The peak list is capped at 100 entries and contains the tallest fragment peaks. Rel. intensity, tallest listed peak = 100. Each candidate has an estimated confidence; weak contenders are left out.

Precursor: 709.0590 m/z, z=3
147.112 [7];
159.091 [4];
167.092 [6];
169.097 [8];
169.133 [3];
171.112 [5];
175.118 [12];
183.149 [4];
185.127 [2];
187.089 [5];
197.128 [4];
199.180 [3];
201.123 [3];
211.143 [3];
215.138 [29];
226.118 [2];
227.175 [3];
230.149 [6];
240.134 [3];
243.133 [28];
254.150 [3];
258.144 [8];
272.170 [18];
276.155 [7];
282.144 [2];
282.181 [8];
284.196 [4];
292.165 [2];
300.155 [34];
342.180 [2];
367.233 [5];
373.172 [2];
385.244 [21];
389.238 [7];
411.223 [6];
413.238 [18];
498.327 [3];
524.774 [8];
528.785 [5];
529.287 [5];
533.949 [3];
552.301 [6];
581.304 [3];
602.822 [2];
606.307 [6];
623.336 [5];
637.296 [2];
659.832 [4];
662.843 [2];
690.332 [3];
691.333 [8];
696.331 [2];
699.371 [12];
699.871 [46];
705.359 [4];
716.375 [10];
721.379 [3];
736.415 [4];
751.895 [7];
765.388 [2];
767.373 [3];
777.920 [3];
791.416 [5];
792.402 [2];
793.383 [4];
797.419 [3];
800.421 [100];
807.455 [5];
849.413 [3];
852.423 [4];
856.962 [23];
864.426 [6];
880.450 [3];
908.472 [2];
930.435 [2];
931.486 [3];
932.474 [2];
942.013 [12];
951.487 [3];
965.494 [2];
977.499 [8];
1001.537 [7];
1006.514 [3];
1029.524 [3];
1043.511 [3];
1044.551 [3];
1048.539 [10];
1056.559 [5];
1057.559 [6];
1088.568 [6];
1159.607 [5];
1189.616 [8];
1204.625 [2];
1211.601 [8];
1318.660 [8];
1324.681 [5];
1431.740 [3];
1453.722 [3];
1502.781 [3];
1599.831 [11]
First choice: LEGIIPALETSH[Carbamidomethyl]ALAYLEK (probable, 90%)
Modifications: carbamidomethylation on H12 | Mass error: +4.0 ppm | Measured neutral mass: 2124.155 Da
Explained peaks: 147.112 (y1) | 276.155 (y2) | 389.238 (y3) | 552.301 (y4) | 623.336 (y5) | 736.415 (y6) | 807.455 (y7) | 1001.537 (y8) | 1088.568 (y9) | 1189.616 (y10) | 1318.660 (y11) | 659.832 (y11^2+) | 1431.740 (y12) | 716.375 (y12^2+) | 1502.781 (y13) | 751.895 (y13^2+) | 1599.831 (y14) | 800.421 (y14^2+) | 856.962 (y15^2+) | 942.013 (y17^2+) | 243.133 (b2) | 300.155 (b3) | 413.238 (b4) | 258.144 (y2-H2O) | 606.307 (y5-NH3) | 791.416 (y14-H2O^2+) | 282.144 (b3-H2O) | 215.138 (a2) | 385.244 (a4) | 169.097 (int PA) | 171.112 (int GI) | 183.149 (int IP-CO) | 185.127 (int AL) | 199.180 (int II-CO) | 211.143 (int IP) | 227.175 (int II) | 282.181 (int IPA) | 284.196 (int GII) | 411.223 (int PALE)

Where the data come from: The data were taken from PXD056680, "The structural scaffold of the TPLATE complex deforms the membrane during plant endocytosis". The sample analysed here came from Arabidopsis thaliana. The study determines the structure and flexibility of the plant TPLATE endocytic complex by integrative structural approaches including crosslinking mass spectrometry. Protein cleavage by trypsin.